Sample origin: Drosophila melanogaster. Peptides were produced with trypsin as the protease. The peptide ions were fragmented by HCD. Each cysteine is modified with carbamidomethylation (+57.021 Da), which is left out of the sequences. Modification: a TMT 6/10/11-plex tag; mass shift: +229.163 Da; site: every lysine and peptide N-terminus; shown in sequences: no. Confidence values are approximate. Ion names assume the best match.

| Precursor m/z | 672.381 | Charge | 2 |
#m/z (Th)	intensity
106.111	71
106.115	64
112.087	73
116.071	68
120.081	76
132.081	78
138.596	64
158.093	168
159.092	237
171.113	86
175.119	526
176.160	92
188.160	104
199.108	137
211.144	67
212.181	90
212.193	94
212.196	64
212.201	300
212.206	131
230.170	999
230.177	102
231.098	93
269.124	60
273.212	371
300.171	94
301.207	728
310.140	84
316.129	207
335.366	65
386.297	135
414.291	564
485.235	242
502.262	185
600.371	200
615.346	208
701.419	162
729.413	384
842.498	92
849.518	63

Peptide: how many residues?
It contains 9 residues.

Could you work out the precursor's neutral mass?
By the relation M = (m/z − 1.00728) × 2, M is 1342.747 Da.

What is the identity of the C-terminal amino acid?
The residue is arginine (R).

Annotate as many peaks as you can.
mz,ion
175.119,y1 +R
502.262,y4 +PTE
615.346,y5 +L
301.207,b1 +A
414.291,b2 +I
600.371,b3 +W
729.413,b4 +E
842.498,b5 +L
158.093,y1-NH3
485.235,y4-NH3
273.212,a1
386.297,a2
701.419,a4
171.113,int(PT-CO)
199.108,int(PT)
211.144,int(LP)
231.098,int(TE)
300.171,int(IW)
316.129,int(WE)
112.087,R-NH3 immonium
159.092,W immonium
230.170,cleaved tag

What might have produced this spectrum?
AIWELPTER
Probability: 99%

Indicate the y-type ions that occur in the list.
y1, y4 and y5.

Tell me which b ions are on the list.
b1, b2, b3, b4 and b5.

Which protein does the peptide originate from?
Ribosome biogenesis regulatory protein (CG32409, Q8MR24), residues 83 to 91 (other genes whose proteins hold it: 1).